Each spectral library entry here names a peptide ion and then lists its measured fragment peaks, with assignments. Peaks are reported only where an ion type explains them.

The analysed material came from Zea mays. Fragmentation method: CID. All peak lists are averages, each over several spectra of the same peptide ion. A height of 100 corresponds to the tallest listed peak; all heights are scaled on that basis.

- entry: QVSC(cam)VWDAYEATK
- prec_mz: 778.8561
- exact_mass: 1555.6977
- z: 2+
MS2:
248.065 (3.7) "int. SC(cam)"
248.156 (3.7) "y(2)"
297.150 (4.0) "b(3)-H2O"
298.134 (6.5) "b(3)-NH3"
315.161 (8.0) "b(3)"
319.192 (7.4) "y(3)"
448.233 (13.5) "y(4)"
458.163 (19.4) "b(4)-NH3"
533.208 (2.6) "int. SC(cam)VW"
557.230 (21.3) "b(5)-NH3"
561.205 (2.7) "int. C(cam)VWD"
611.294 (20.0) "y(5)"
621.768 (7.4) "y(10)++"
665.281 (6.7) "y(11)++"
682.330 (27.1) "y(6)"
743.308 (16.9) "b(6)-NH3"
797.356 (63.0) "y(7)"
858.336 (6.0) "b(7)-NH3"
929.371 (7.8) "b(8)-NH3"
965.423 (4.3) "y(8)-H2O"
983.433 (100.0) "y(8)"
1082.501 (25.2) "y(9)"
1242.530 (6.3) "y(10)"
1243.532 (6.6) "y(10) M+1"
$$$$
Est. probability: 99%

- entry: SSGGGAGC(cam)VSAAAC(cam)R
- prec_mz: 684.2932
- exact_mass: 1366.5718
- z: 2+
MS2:
328.120 (7.8) "b(5)-H2O"
335.140 (8.9) "y(2)"
346.133 (5.8) "b(5)"
389.170 (10.7) "a(6)"
399.154 (10.7) "b(6)-H2O"
406.180 (21.4) "y(3)"
417.165 (19.4) "b(6)"
456.172 (8.8) "b(7)-H2O"
474.186 (7.1) "b(7)"
476.203 (4.4) "y(9)++"
477.216 (25.1) "y(4)"
540.234 (7.1) "y(11)++"
548.252 (34.3) "y(5)"
568.743 (13.0) "y(12)++"
588.245 (6.9) "y(13)-H2O++"
597.253 (46.1) "y(13)++"
606.220 (6.9) "a(8)"
616.206 (12.7) "b(8)-H2O"
634.218 (19.1) "b(8)"
635.282 (100.0) "y(6)"
640.767 (4.7) "y(14)++"
675.281 (27.6) "prec-H2O++"
705.288 (5.0) "a(9)"
715.270 (5.9) "b(9)-H2O"
733.280 (16.7) "b(9)"
734.349 (53.8) "y(7)"
820.316 (6.6) "b(10)"
891.349 (4.0) "b(11)"
892.358 (4.5) "b(11) M+1"
894.376 (39.6) "y(8)"
951.401 (86.4) "y(9)"
962.378 (7.2) "b(12)"
1022.440 (26.0) "y(10)"
1079.459 (14.5) "y(11)"
1136.489 (9.3) "y(12)"
1193.504 (6.7) "y(13)"
$$$$
Est. probability: 99%

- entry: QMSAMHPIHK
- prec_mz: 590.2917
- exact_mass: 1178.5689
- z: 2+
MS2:
284.168 (12.3) "y(2)"
330.108 (9.2) "b(3)-NH3"
397.249 (7.8) "y(3)"
401.142 (15.4) "b(4)-NH3"
418.170 (7.1) "b(4)"
476.287 (10.7) "y(4)-H2O"
494.299 (45.8) "y(4)"
508.228 (8.9) "b(9)-H2O++"
517.231 (8.5) "b(9)++"
531.197 (4.3) "b(5)-H2O"
581.273 (58.2) "prec-H2O++"
581.772 (100.0) "prec-NH3++"
631.357 (26.2) "y(5)"
668.251 (12.6) "b(6)-H2O"
669.236 (15.2) "b(6)-NH3"
686.261 (10.6) "b(6)"
762.403 (19.2) "y(6)"
765.299 (5.0) "b(7)-H2O"
833.430 (14.8) "y(7)"
878.388 (12.4) "b(8)-H2O"
879.372 (17.2) "b(8)-NH3"
896.402 (6.7) "b(8)"
920.464 (49.5) "y(8)"
1051.501 (16.2) "y(9)"
$$$$
Est. probability: 99%